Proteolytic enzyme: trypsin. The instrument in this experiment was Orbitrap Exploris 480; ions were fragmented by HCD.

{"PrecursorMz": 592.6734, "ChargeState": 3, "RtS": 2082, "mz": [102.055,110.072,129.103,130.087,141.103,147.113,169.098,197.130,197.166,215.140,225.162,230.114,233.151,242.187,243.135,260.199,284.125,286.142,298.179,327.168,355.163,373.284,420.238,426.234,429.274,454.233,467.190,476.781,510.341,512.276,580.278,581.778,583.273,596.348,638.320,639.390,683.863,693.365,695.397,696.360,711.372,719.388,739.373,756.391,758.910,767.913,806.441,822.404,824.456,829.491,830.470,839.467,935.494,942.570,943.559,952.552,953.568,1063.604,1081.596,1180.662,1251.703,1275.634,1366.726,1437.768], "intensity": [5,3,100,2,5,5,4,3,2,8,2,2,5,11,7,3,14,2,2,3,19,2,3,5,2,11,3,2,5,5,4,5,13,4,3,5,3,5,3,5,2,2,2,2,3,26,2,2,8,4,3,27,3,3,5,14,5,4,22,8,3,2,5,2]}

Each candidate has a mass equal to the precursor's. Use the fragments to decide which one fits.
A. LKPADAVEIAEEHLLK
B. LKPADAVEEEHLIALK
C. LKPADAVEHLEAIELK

Choose A, LKPADAVEIAEEHLLK.

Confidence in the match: firm, 99%
Peak labels: 102.055 [imm(E)], 110.072 [imm(H)], 129.103 [y1-H2O], 130.087 [y1-NH3], 141.103 [int PA-CO], 147.113 [y1], 169.098 [int PA], 197.130 [b4-NH3(2+)], 215.140 [int EI-CO], 225.162 [b2-NH3], 242.187 [b2], 243.135 [int EI], 260.199 [y2], 284.125 [int PAD], 286.142 [int DAV], 355.163 [int PADA], 373.284 [y3], 420.238 [y7(2+)], 454.233 [int PADAV], 467.190 [int AEEH], 476.781 [y8(2+)], 510.341 [y4], 512.276 [y14(3+)], 583.273 [int PADAVE], 596.348 [b6], 639.390 [y5], 683.863 [y12(2+)], 693.365 [b13-H2O(2+)], 719.388 [y13(2+)], 758.910 [b14(2+)], 767.913 [y14(2+)], 806.441 [b8-H2O], 824.456 [b8], 839.467 [y7], 952.552 [y8], 1081.596 [y9], 1180.662 [y10], 1251.703 [y11], 1366.726 [y12], 1437.768 [y13]